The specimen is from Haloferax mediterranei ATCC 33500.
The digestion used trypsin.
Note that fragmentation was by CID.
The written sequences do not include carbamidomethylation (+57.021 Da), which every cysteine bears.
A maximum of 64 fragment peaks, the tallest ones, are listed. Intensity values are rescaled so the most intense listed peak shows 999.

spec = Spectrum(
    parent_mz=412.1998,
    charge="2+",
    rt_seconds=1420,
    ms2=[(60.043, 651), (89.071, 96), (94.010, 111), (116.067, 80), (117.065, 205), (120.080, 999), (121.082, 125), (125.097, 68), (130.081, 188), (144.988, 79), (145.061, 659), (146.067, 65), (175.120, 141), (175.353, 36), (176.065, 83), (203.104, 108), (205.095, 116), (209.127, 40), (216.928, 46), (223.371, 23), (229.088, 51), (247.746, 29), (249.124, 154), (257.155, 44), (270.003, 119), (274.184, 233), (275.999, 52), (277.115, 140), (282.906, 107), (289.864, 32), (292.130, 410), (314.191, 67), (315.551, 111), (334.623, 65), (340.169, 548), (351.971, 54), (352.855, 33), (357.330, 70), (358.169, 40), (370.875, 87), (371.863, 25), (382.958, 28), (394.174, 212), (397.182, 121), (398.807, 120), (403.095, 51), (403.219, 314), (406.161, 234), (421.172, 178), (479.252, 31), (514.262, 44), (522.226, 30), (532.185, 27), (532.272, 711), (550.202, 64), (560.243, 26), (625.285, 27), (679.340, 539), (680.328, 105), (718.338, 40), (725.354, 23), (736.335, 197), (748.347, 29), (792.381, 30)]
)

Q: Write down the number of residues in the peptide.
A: It contains 7 residues.

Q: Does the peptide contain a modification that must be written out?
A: Negative.

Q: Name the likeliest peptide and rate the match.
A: SGFEEVR
Reliability: 85%

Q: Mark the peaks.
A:
175.120 y1
274.184 y2
532.272 y4
679.340 y5
340.169 y5^2
145.061 b2
292.130 b3
421.172 b4
514.262 y4-H2O
718.338 y6-H2O
60.043 a1
117.065 a2
406.161 int. FEE
120.080 imm F
121.082 imm F iso1